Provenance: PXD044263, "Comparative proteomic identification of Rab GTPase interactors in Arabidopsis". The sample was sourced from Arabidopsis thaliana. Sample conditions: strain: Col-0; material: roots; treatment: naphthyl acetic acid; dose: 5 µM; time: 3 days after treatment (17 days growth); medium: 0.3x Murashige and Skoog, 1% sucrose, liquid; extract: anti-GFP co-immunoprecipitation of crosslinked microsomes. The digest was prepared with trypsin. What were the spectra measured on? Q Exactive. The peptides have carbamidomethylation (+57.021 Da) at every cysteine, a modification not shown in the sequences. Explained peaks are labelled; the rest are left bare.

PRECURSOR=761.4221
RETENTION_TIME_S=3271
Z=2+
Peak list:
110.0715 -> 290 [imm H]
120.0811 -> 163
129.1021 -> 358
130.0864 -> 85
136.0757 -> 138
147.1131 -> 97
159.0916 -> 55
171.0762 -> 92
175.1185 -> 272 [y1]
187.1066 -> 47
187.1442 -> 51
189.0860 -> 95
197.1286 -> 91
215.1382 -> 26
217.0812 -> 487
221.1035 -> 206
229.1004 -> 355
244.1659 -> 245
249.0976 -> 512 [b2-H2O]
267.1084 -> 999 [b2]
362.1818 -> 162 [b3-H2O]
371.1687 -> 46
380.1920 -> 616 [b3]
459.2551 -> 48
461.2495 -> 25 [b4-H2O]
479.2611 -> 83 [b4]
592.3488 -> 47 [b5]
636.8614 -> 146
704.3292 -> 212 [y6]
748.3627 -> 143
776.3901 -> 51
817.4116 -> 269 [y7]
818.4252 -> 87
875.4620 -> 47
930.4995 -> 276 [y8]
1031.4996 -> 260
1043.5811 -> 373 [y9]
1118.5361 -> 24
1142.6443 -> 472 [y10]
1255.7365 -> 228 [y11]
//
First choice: EHIVLLLANEQSR
Posterior probability: 99%
Close rivals: none close
Formula: C66H112N20O21
Cleavages seen: 7 of 12
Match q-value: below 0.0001